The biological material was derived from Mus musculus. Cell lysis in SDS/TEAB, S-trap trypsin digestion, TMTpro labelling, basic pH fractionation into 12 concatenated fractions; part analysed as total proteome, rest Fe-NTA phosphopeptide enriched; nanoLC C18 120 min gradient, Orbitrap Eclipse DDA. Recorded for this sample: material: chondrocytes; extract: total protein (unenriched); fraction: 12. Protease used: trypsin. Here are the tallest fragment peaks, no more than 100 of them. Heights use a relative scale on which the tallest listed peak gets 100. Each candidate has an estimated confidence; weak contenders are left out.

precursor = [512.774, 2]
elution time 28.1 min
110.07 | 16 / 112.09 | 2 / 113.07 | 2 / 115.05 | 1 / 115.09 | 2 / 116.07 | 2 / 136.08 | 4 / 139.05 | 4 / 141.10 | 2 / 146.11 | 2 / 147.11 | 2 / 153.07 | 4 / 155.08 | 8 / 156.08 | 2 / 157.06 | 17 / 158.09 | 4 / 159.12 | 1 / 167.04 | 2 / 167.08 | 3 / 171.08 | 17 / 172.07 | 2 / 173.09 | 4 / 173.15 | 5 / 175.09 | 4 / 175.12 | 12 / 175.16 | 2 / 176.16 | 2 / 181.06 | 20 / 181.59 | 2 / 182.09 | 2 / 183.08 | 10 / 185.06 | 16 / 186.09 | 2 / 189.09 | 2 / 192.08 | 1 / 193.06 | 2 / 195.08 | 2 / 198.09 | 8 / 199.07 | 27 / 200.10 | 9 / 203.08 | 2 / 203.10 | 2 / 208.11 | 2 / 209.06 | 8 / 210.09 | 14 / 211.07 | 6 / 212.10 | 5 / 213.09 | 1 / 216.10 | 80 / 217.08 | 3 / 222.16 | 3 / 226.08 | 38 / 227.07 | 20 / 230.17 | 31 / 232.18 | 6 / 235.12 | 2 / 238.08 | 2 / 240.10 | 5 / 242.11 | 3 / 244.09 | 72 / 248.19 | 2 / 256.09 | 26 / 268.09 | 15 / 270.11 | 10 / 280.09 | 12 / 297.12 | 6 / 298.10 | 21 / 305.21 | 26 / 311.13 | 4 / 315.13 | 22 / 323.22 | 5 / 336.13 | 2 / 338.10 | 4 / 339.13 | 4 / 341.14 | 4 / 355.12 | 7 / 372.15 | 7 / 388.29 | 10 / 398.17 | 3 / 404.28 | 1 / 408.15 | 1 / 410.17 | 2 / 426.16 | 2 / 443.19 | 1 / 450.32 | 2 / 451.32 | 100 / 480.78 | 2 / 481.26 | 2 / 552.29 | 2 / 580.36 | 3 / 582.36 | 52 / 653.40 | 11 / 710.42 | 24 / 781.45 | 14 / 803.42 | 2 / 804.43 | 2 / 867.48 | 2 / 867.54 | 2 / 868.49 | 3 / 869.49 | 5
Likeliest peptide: NEAGAMK[TMTpro] (probable, 95%)
Mods: a TMTpro tag on K7
Elemental formula: C36[13C]7H74N10[15N]2O14S
Theoretical neutral mass: 1023.5344 Da
Matched intensity: 54%
Taxon: Mus musculus
Precursor neutral mass: 1023.533 Da
Residues whose order the peaks leave open: N1-E2
Peaks accounted for:
  451.32 y1+
  216.10 a2+
  244.09 b2+
  582.36 y2+
  226.08 b2-H2O+
  305.21 intact tag
  710.42 y4+
  315.13 b3+
  298.10 b3-NH3+
  227.07 b2-NH3+
  781.45 y5+
  653.40 y3+
  200.10 int(AGA)
  372.15 b4+
  355.12 b4-NH3+
  297.12 b3-H2O+
  175.09 int(AM-CO)
  203.08 int(AM)
  426.16 b5-NH3+
  443.19 b5+